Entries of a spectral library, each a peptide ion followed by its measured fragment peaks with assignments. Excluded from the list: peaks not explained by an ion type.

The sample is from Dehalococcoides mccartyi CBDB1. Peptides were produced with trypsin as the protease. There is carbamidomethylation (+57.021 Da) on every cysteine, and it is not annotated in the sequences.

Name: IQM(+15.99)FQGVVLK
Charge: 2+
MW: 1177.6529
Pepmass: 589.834
# m/z	norm. int.	ion
129.102	5	y1-18
130.086	7	y1-17
147.113	7	y1
214.155	3	a2
225.124	18	b2-17
242.150	48	b2
260.197	15	y2
276.101	2	int. QM(+15.99)
276.135	3	int. FQ
295.111	2	int. M(+15.99)F
359.266	18	y3
389.186	14	b3
423.170	4	int. QM(+15.99)F
437.264	4	y8-64^2
460.751	4	y8-17^2
469.263	3	y8^2
515.356	23	y5
533.292	20	y9^2
536.257	3	b4
557.836	13	prec-64^2
581.322	2	prec-17^2
626.389	4	y6-17
643.415	16	y6
790.484	46	y7
820.403	6	b7
873.521	35	y8-64
919.474	4	b8
920.491	3	y8-17
937.519	100	y8
1048.552	10	y9-17
1065.577	7	y9
Match confidence: 99%

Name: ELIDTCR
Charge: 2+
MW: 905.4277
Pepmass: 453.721
# m/z	norm. int.	ion
175.119	4	y1
201.124	2	int. ID-28
215.139	38	a2
217.082	1	int. DT
225.124	7	b2-18
229.119	5	int. ID
243.134	11	b2
318.123	3	y2-17
323.653	4	y5-18^2
332.658	4	y5^2
335.150	7	y2
338.208	2	b3-18
436.198	41	y3
533.215	10	y4-18
551.225	100	y4
646.300	3	y5-18
647.287	1	y5-17
664.310	58	y5
777.394	2	y6
Match confidence: 99%

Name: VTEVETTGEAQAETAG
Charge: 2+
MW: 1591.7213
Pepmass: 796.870
# m/z	norm. int.	ion
145.097	22	int. TA-28
147.076	38	y2
173.092	98	int. TA
173.129	20	a2
183.113	37	b2-18
200.103	36	int. AQ
201.087	36	int. EA
201.123	51	b2
213.087	20	int. TE-18
229.119	21	int. EV
231.098	33	int. TE
248.124	84	y3
284.124	94	int. AET-18
302.135	41	int. AET
312.156	100	b3-18
329.146	28	int. EAQ
330.166	88	b3
377.167	22	y4
401.240	39	a4
411.224	22	b4-18
429.235	98	b4
430.194	25	y5-18
459.208	46	int. TEVE
530.285	23	a5
540.265	35	b5-18
558.282	82	b5
641.314	48	b6-18
659.320	22	b6
742.364	33	b7-18
760.370	25	b7
928.432	23	b9-18
934.409	24	y10
946.439	81	b9
999.460	30	b10-18
1017.468	73	b10
1145.535	52	b11
1146.529	54	b11+i
1216.568	44	b12
Match confidence: 99%

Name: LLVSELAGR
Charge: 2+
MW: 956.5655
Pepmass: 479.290
# m/z	norm. int.	ion
159.113	2	int. VS-28
175.119	3	y1
185.165	4	int. LV-28
187.108	2	int. VS
199.181	58	a2
213.160	1	int. LV
227.176	37	b2
232.141	2	y2
286.152	1	y3-17
298.140	1	int. VSE-18
303.178	6	y3
316.150	1	int. VSE
326.244	2	b3
366.207	2	y7^2
401.202	1	int. SELA
416.263	11	y4
545.305	12	y5
614.326	1	y6-18
615.312	1	y6-17
632.337	70	y6
713.395	3	y7-18
731.406	100	y7
844.491	10	y8
Match confidence: 99%

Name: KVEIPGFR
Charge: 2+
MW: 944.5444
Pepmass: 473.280
# m/z	norm. int.	ion
175.119	9	y1
211.144	6	b2-17
228.171	10	b2
339.204	6	b3-18
340.186	9	b3-17
357.215	11	b3
459.237	10	y4-17
464.275	5	prec-18^2
464.767	23	prec-17^2
476.262	55	y4
589.347	29	y5
718.390	100	y6
817.459	74	y7
Match confidence: 99%